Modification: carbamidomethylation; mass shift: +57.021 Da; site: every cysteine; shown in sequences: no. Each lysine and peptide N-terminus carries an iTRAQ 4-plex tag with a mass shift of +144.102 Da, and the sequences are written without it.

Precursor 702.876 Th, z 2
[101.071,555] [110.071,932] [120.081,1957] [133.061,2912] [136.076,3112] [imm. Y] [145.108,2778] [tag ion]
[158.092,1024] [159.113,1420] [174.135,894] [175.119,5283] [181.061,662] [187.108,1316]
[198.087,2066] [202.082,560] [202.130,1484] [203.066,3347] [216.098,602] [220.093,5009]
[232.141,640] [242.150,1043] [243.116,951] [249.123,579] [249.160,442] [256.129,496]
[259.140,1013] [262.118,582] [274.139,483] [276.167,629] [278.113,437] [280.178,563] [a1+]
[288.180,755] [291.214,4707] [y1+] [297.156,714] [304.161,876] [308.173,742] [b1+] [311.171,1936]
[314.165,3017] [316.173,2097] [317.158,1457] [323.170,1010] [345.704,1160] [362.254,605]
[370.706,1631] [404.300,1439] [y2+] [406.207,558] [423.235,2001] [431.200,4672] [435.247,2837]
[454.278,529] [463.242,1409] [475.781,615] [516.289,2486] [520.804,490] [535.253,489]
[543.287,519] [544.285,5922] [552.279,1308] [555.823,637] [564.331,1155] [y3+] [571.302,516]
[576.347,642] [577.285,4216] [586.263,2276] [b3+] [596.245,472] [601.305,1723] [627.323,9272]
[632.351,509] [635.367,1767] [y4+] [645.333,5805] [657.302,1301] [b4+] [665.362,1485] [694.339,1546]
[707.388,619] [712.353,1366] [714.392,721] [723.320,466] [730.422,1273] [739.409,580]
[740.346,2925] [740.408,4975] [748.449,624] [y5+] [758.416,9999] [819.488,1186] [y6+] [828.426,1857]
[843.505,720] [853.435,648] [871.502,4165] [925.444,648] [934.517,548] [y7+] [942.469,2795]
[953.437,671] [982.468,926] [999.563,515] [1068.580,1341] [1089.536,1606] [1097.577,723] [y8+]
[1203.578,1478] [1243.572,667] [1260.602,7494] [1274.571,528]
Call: YYDAIACLK (probable)
Modifications: only the fixed ones; Chemical formula: C59[13C]6H101N13[15N]2O17S; Intensity explained: 13%; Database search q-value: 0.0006; Protein: AH receptor-interacting protein (Aip, O08915); Protein positions: 202-210; Precursor neutral mass: 1403.737 Da; Order taken from the database: none

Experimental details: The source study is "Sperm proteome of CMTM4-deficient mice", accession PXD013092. Organism: Mus musculus. Conditions of this sample: material: sperm; itraq mix: Cmtm4 knockout and wild type. Digestion: trypsin. The instrument used was Q Exactive.